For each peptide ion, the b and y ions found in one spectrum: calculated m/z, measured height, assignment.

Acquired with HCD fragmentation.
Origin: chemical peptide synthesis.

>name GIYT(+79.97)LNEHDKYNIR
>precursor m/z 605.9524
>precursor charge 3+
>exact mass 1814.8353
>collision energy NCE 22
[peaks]
[171.113,16%] = b2
[175.119,2%] = y1
[334.176,5%] = b3
[347.206,4%] = y5(2+)
[402.246,2%] = y3
[404.719,2%] = y6(2+)
[473.249,5%] = y7(2+)
[537.770,4%] = y8(2+)
[565.309,3%] = y4
[594.791,47%] = y9(2+)
[651.333,28%] = y10(2+)
[741.840,24%] = y11(2+)
[823.372,100%] = y12(2+)
$$$$

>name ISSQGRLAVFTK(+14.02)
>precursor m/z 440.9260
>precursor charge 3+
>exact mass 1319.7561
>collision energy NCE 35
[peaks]
[161.128,23%] = y1
[201.123,6%] = b2
[262.176,20%] = y2
[409.245,12%] = y3
[453.282,5%] = y8(2+)
[508.313,6%] = y4
[517.311,5%] = y9(2+)
[560.827,40%] = y10(2+)
[579.350,7%] = y5
[604.343,100%] = y11(2+)
[629.337,1%] = b6
[692.434,7%] = y6
[905.557,3%] = y8
$$$$

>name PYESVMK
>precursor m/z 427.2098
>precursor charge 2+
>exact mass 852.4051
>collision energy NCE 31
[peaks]
[147.113,77%] = y1
[261.123,33%] = b2
[278.153,51%] = y2
[377.222,11%] = y3
[390.166,34%] = b3
[464.254,33%] = y4
[477.198,18%] = b4
[576.266,8%] = b5
[593.296,55%] = y5
[756.360,100%] = y6
$$$$

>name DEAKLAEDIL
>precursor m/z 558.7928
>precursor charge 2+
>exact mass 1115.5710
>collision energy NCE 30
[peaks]
[132.102,49%] = y1
[245.077,20%] = b2
[245.186,17%] = y2
[316.114,8%] = b3
[436.703,6%] = b8(2+)
[444.209,8%] = b4
[557.293,21%] = b5
[628.330,28%] = b6
[757.373,12%] = b7
[872.400,100%] = b8
[985.484,18%] = b9
$$$$

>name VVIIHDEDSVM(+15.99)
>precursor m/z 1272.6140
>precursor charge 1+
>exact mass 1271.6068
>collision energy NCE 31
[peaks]
[166.053,13%] = y1
[199.144,49%] = b2
[312.228,98%] = b3
[425.312,31%] = b4
[562.371,68%] = b5
[677.398,71%] = b6
[806.441,46%] = b7
[848.309,93%] = y7
[921.468,100%] = b8
[961.393,30%] = y8
[1008.500,59%] = b9
[1074.477,12%] = y9
[1107.568,41%] = b10
$$$$

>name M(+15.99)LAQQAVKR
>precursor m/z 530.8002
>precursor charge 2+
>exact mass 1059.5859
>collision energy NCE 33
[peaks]
[175.119,36%] = y1
[261.127,38%] = b2
[303.214,19%] = y2
[332.164,26%] = b3
[400.741,19%] = y7(2+)
[473.319,28%] = y4
[601.378,43%] = y5
[729.437,51%] = y6
[800.474,100%] = y7
$$$$

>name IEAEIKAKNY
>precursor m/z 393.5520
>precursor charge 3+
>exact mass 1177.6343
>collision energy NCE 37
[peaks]
[182.081,70%] = y1
[243.134,55%] = b2
[296.124,58%] = y2
[312.179,6%] = y5(2+)
[342.700,10%] = b6(2+)
[368.721,8%] = y6(2+)
[378.219,5%] = b7(2+)
[424.219,40%] = y3
[442.266,39%] = b8(2+)
[468.761,6%] = y8(2+)
[495.256,53%] = y4
[623.351,100%] = y5
[684.393,9%] = b6
[736.435,29%] = y6
[865.478,8%] = y7
$$$$

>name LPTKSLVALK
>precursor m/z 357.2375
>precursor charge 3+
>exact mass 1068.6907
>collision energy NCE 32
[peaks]
[147.113,100%] = y1
[166.121,1%] = y3(2+)
[211.144,8%] = b2
[215.655,2%] = y4(2+)
[260.197,51%] = y2
[264.163,3%] = b5(2+)
[312.192,3%] = b3
[331.234,68%] = y3
[379.760,6%] = y7(2+)
[430.302,41%] = y4
[478.811,21%] = y9(2+)
[527.319,14%] = b5
[543.386,16%] = y5
[630.419,75%] = y6
[640.403,6%] = b6
[758.513,39%] = y7
[810.508,5%] = b8
[859.561,41%] = y8
$$$$

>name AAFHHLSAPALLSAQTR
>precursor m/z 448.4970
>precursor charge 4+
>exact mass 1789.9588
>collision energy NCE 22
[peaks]
[143.081,1%] = b2
[175.119,1%] = y1
[238.135,2%] = y4(2+)
[276.167,5%] = y2
[281.651,9%] = y5(2+)
[338.193,7%] = y6(2+)
[404.225,20%] = y3
[418.214,5%] = b8(2+)
[439.575,3%] = b13(3+)
[466.741,9%] = b9(2+)
[475.262,22%] = y4
[502.259,100%] = b10(2+)
[550.302,2%] = y15(3+)
[558.801,76%] = b11(2+)
[562.294,82%] = y5
[615.343,8%] = b12(2+)
[658.859,2%] = b13(2+)
[675.378,10%] = y6
[677.352,1%] = b6
[835.421,5%] = b8
[1003.511,9%] = b10
[1116.595,2%] = b11
$$$$

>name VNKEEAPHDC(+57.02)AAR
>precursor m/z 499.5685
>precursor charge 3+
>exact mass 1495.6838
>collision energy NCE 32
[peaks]
[175.119,15%] = y1
[214.119,21%] = b2
[246.156,5%] = y2
[296.629,1%] = y5(2+)
[317.193,6%] = y3
[342.214,1%] = b3
[365.158,42%] = y6(2+)
[413.685,100%] = y7(2+)
[449.203,45%] = y8(2+)
[471.256,6%] = b4
[477.224,45%] = y4
[510.741,1%] = b9(2+)
[513.725,29%] = y9(2+)
[578.246,73%] = y10(2+)
[592.251,71%] = y5
[642.294,91%] = y11(2+)
[671.336,4%] = b6
[699.315,25%] = y12(2+)
[729.310,29%] = y6
[826.362,90%] = y7
[897.400,24%] = y8
[1026.442,28%] = y9
[1155.485,16%] = y10
$$$$